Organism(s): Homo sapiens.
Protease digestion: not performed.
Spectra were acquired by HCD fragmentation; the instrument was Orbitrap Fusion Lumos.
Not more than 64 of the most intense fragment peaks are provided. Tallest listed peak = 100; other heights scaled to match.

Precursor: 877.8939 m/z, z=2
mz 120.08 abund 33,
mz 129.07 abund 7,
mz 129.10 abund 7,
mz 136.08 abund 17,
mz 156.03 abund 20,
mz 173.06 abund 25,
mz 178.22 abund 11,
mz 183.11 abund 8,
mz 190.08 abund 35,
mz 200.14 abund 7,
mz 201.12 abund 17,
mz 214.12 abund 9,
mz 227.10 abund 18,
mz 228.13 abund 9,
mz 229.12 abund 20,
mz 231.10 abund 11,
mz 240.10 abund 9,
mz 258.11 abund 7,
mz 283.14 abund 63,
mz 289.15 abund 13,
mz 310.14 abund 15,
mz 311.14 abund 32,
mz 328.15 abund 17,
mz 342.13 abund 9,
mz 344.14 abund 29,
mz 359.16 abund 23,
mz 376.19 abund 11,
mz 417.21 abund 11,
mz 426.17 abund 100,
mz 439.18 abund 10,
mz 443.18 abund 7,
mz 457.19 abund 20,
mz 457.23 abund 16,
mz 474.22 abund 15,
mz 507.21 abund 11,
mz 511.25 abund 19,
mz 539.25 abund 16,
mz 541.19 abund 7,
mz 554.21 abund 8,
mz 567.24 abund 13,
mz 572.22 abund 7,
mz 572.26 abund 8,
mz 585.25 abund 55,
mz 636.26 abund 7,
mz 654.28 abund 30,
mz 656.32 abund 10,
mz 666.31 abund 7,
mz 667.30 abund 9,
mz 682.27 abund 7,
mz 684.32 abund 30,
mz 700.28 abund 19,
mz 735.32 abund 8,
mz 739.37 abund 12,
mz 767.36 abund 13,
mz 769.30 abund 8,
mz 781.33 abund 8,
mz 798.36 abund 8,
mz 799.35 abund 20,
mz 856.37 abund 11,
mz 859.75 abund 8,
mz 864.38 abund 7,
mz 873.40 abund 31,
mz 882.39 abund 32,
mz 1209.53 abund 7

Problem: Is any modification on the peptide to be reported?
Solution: Modifications to report: none.

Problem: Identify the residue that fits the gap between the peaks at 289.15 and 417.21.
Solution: A difference of 128.06 is observed; it matches glutamine (Q), residue mass 128.06.

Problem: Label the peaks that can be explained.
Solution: y2 (190.08), y3 (289.15), y4 (417.21), y8 (873.40), b2 (311.14), b3 (426.17), b4 (539.25), b5 (654.28), b6 (767.36), b7 (882.39), b10 (1209.53), y2-NH3 (173.06), y8-NH3 (856.37), b5-H2O (636.26), b7-H2O (864.38), a2 (283.14), a4 (511.25), a6 (739.37), int. QV-CO (200.14), int. DI-CO (201.12), int. VN (214.12), int. PE (227.10), int. QV (228.13), int. DI (229.12), int. ET (231.10), int. EQ-H2O (240.10), int. EQ (258.11), int. PET-H2O (310.14), int. PET (328.15), int. DPE (342.13), int. DID (344.14), int. TEQ (359.16), int. DPET (443.18), int. PETE (457.19), int. DIDL (457.23), int. YDID (507.21), int. PETEQ (585.25), int. PETEQV (684.32), F immonium (120.08), Y immonium (136.08)

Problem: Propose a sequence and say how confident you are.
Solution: FYDIDLDPETEQVNG
Posterior probability: 99%

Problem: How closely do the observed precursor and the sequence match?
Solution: Error +2.8 ppm vs. calculated m/z 877.8914.

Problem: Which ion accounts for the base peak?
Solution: The identity of the m/z 426.17 peak is b3: the first 3 residues (FYD), charge 1+.